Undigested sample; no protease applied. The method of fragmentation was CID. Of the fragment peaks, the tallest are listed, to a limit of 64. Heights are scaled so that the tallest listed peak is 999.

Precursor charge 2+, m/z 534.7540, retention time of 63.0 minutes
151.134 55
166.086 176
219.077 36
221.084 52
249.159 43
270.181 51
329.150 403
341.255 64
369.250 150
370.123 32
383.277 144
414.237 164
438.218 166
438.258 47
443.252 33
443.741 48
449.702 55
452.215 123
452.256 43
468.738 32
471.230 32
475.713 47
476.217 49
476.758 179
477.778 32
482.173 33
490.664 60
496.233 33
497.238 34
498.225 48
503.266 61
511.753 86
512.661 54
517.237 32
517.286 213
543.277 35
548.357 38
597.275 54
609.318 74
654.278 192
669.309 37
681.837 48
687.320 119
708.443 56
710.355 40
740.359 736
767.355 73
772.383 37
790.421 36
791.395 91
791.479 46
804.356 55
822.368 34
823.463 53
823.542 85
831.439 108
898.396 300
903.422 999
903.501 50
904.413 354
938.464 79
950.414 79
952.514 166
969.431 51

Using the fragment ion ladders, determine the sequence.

Precursor (2+) at m/z 534.7540: neutral mass 1067.493 Da.

y series, read from the C-terminus, beginning at water plus a proton (19.018):
y1 166.086: +147.068 = F
y2 329.150: +163.064 = Y
y 767.355: +438.205 = a stretch of undetermined residues
y 898.396: +131.041 = M
y 969.431: +71.035 = A
Going from the last y ion to the whole peptide (MH+): 99.07 = V

Stepping through the b ions from the N-terminus, beginning from a proton (1.007):
b 496.233: +495.226 = a stretch of undetermined residues
b 609.318: +113.085 = L/I
b 740.359: +131.041 = M
b 903.422: +163.063 = Y
From the last b ion to the whole peptide (MH+, less water): 147.07 = F

Joining the ladders at b 496.233 and y 767.355: 194.08 = a gap that may be G + H (this step gives no order)

These singly charged ions give only part of the sequence: VAM[194.08]LMYF. L is written for L/I.

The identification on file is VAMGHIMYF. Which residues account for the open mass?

GH weighs 194.080, for the gap of 194.08.
Whole peptide: calculated 1067.493 Da, measured 1067.493.

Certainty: 99%
Fragment assignments:
166.086  y1
329.150  y2
449.702  y7(2+)
452.215  b8(2+)
496.233  b5
609.318  b6
740.359  b7
767.355  y6
898.396  y7
903.422  b8
969.431  y8